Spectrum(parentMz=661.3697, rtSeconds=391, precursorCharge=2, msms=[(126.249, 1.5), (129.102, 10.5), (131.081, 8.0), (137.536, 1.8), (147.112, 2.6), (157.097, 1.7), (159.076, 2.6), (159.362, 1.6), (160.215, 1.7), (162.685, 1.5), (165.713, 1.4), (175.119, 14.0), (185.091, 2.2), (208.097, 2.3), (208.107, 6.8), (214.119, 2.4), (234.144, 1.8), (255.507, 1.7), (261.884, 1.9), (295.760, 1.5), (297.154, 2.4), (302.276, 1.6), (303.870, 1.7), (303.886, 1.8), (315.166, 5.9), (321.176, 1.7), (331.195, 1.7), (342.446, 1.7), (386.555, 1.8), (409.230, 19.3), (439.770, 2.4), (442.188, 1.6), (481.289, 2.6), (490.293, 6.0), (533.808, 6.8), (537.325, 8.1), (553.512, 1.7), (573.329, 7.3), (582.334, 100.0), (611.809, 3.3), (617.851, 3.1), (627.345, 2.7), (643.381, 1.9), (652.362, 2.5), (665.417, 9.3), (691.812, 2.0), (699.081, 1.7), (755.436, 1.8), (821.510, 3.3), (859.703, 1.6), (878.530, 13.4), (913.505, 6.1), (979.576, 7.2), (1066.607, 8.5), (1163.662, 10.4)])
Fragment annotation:
175.119	y1 +R
409.230	y3 +PH
537.325	y4 +K
665.417	y5 +K
821.510	y7 +GV
878.530	y8 +G
439.770	y8++
979.576	y9 +T
490.293	y9++
1066.607	y10 +S
533.808	y10++
1163.662	y11 +P
582.334	y11++
617.851	y12++ +A
159.076	b2 +SA
913.505	b10
481.289	y9-H2O++
573.329	y11-H2O++
131.081	a2
652.362	precursor-H2O++
129.102	int GV-CO
157.097	int GV
185.091	int PS
214.119	int GGV
315.166	int TGGV
Top hit: SAPSTGGVKKPHR (99%)
Modified residues: none; Precursor error: -1.0 ppm; Matched intensity: 81%; From protein: Histone H3.3 (H3-3A, P84243); Organism: Homo sapiens

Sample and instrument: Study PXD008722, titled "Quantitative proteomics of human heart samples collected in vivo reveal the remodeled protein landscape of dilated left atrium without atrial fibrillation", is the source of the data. Taxonomy: Homo sapiens. Conditions of this sample: material: right atrium biopsy; clinical group: mitral valve regurgitation; fraction: 4. For digestion, trypsin was used. Tandem mass spectra were obtained on Q Exactive by means of HCD fragmentation.